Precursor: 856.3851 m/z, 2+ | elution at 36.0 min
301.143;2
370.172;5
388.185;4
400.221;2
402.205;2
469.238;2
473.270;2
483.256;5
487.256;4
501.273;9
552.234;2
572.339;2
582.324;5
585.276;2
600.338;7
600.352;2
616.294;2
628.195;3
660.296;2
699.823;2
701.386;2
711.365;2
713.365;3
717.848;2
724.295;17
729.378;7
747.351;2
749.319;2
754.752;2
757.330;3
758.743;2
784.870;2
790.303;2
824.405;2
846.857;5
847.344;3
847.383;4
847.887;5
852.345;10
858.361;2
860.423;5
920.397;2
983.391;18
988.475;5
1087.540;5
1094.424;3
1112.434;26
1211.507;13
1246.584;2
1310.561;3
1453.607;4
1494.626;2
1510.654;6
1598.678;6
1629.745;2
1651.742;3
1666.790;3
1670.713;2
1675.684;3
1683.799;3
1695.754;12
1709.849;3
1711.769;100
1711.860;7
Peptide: ISGGSVVEMQGDEM[+15.9949]TR
P(correct): 99%
Molecular formula: C67H114N20O28S2
Calculated mass: 1710.7553 Da
Precursor error: +0.2 ppm
Bonds covered: 8 of 15
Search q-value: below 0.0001
Order taken from the database: S2-S5, G11-D12, E13-R16
Ions assigned: 402.205: b(5) | 473.270: a(6) | 483.256: b(6)-H2O | 501.273: b(6) | 552.234: y(4) | 572.339: a(7) | 582.324: b(7)-H2O | 600.338: b(7) | 660.296: y(6)-CH4SO | 701.386: a(8) | 711.365: b(8)-H2O | 724.295: y(6) | 729.378: b(8) | 847.383: p-H2O 2+ | 847.887: p-NH3 2+ | 852.345: y(7) | 860.423: b(9) | 983.391: y(8) | 988.475: b(10) | 1094.424: y(9)-H2O | 1112.434: y(9) | 1211.507: y(10) | 1310.561: y(11) | 1494.626: y(14)-NH3 | 1598.678: y(15) | 1711.769: p

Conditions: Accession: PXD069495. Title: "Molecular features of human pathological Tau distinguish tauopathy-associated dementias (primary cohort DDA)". The sample material stems from Homo sapiens. Proteins were cut into peptides with trypsin. The spectra were recorded on timsTOF Pro.